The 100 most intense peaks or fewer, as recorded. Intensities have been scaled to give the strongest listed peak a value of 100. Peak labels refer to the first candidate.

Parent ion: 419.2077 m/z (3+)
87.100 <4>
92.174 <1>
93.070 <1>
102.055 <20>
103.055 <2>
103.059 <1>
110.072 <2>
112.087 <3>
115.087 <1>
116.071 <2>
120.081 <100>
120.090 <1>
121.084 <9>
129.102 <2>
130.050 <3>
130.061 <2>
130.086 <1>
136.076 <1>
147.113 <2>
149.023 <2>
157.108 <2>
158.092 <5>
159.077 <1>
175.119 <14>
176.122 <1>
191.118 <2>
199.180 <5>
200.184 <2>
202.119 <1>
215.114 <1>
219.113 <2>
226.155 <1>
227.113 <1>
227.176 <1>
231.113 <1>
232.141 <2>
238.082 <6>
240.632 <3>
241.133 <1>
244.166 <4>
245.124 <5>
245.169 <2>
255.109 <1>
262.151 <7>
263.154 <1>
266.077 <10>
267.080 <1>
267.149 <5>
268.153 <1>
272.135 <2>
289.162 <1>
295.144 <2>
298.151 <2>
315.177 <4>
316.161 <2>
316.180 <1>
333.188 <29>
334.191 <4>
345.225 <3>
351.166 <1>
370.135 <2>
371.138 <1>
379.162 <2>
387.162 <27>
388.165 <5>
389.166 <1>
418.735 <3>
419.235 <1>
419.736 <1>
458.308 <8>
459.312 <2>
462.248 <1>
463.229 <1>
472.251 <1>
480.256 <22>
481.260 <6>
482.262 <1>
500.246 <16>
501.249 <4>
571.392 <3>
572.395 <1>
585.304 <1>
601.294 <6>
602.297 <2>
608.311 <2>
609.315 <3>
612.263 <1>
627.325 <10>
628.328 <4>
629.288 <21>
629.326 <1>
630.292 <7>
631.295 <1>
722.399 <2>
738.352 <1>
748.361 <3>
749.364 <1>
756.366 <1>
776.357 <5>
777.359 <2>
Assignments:
mz,ion
175.119,y1+ +R
262.151,y2+ +S
333.188,y3+ +A
480.256,y4+ +F
240.632,y4++
627.325,y5+ +F
756.366,y6+ +E
272.135,b2+ +RD
387.162,b3+ +D
500.246,b4+ +L
629.288,b5+ +E
776.357,b6+ +F
157.108,y1-H2O+
158.092,y1-NH3+
245.124,y2-NH3+
315.177,y3-H2O+
316.161,y3-NH3+
462.248,y4-H2O+
463.229,y4-NH3+
609.315,y5-H2O+
738.352,y6-H2O+
255.109,b2-NH3+
370.135,b3-NH3+
612.263,b5-NH3+
472.251,a4+
601.294,a5+
748.361,a6+
159.077,AS internal
191.118,FA-CO internal
219.113,FA internal
267.149,FF-CO internal
295.144,FF internal
102.055,imm E
112.087,imm R-NH3
120.081,imm F
103.059,imm E 13C
121.084,imm F 13C
176.122,y1+ 13C
241.133,y4++ 13C
263.154,y2+ 13C
268.153,FF-CO internal 13C
316.180,y3-H2O+ 13C
334.191,y3+ 13C
371.138,b3-NH3+ 13C
388.165,b3+ 13C
389.166,b3+ 13C2
481.260,y4+ 13C
482.262,y4+ 13C2
501.249,b4+ 13C
602.297,a5+ 13C
628.328,y5+ 13C
629.326,y5+ 13C2
630.292,b5+ 13C
631.295,b5+ 13C2
749.364,a6+ 13C
777.359,b6+ 13C
Best match: RDDLEFFASR
Reliability: high, 99%
PTMs: none | Explained intensity: 80% | Bond coverage: 8 of 9 | Protein: Asparagine--tRNA ligase (asnS, B6EKD0) | Position in protein: 282-291 | Species: Aliivibrio salmonicida | Neutral mass: 1254.601 Da | Residues the ladder does not order: R1-D2

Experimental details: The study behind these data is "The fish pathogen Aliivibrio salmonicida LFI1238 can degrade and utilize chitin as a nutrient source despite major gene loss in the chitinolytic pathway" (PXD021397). The sample was obtained from Aliivibrio salmonicida LFI1238. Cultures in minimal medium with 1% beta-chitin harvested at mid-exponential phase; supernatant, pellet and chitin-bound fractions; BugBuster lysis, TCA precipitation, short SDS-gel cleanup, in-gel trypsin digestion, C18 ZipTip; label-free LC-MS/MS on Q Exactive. Recorded for this sample: strain: LFI1238; medium: minimal medium with 1% beta-chitin as sole carbon source; time: mid-exponential phase. Cleavage enzyme: trypsin. Setup: Q Exactive, HCD.